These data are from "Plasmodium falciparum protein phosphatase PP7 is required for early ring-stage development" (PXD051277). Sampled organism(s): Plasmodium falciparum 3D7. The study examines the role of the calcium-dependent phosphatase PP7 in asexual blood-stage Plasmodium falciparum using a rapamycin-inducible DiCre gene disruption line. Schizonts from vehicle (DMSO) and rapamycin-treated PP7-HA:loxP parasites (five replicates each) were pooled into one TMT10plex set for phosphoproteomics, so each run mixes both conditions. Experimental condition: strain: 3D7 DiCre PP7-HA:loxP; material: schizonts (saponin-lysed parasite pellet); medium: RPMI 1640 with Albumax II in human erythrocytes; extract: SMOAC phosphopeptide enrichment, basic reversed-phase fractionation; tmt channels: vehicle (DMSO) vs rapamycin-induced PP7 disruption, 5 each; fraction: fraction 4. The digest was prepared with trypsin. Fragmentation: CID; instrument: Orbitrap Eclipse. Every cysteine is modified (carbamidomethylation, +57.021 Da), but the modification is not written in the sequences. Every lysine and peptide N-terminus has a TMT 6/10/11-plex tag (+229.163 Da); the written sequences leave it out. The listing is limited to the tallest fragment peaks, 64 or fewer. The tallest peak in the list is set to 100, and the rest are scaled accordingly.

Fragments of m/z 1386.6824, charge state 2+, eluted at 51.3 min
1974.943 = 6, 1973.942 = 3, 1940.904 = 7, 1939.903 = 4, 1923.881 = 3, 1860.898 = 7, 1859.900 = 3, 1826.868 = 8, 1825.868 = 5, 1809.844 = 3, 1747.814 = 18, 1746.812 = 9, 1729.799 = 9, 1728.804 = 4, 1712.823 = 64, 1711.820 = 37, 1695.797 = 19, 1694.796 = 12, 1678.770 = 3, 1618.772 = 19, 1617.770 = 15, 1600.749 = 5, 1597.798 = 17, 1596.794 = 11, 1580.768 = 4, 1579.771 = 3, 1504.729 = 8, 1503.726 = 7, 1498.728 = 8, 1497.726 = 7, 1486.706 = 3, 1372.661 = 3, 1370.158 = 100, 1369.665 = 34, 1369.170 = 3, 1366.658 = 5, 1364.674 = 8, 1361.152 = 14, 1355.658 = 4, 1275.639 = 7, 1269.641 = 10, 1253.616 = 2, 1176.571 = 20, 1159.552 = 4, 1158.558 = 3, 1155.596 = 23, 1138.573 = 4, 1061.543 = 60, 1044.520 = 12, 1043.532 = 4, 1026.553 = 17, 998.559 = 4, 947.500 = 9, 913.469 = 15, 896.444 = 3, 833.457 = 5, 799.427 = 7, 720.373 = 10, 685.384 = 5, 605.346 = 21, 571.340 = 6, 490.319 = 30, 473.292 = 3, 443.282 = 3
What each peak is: y2 490.32; y3 605.35; y4 720.37; y5 833.46; y6 947.50; y7 1061.54; y8 1176.57; y9 1275.64; y11 1503.73; y12 1617.77; y13 1746.81; y14 1859.90; y15 1973.94; b2 443.28; b3 571.34; b4 685.38; b5 799.43; b6 913.47; b7 1026.55; b8 1155.60; b9 1269.64; b11 1497.73; b12 1596.79; b13 1711.82; b14 1825.87; b15 1939.90; y2-NH3 473.29; y7-H2O 1043.53; y7-NH3 1044.52; y8-H2O 1158.56; y8-NH3 1159.55; y10-NH3 1372.66; y11-NH3 1486.71; y12-NH3 1600.75; y13-H2O 1728.80; b6-NH3 896.44; b8-NH3 1138.57; b10-NH3 1366.66; b12-NH3 1579.77; b13-NH3 1694.80; a7 998.56; b11 isotope 1498.73; y11 isotope 1504.73; b12-NH3 isotope 1580.77; b12 isotope 1597.80; y12 isotope 1618.77; b13-NH3 isotope 1695.80; b13 isotope 1712.82; y13 isotope 1747.81; b14 isotope 1826.87; b15 isotope 1940.90
Match: NVQNNNIENNNVDNNIDDNK, near certain, 99%
Modifications: only the fixed ones
Formula: C106[13C]8H184N34[15N]2O44
Monoisotopic mass: 2771.3476 Da
Protein match: Uncharacterized protein (PF3D7_0608900, C6KST6)
Location: 124-143
Taxon: Plasmodium falciparum
Order taken from the database: N1-V2, N19-K20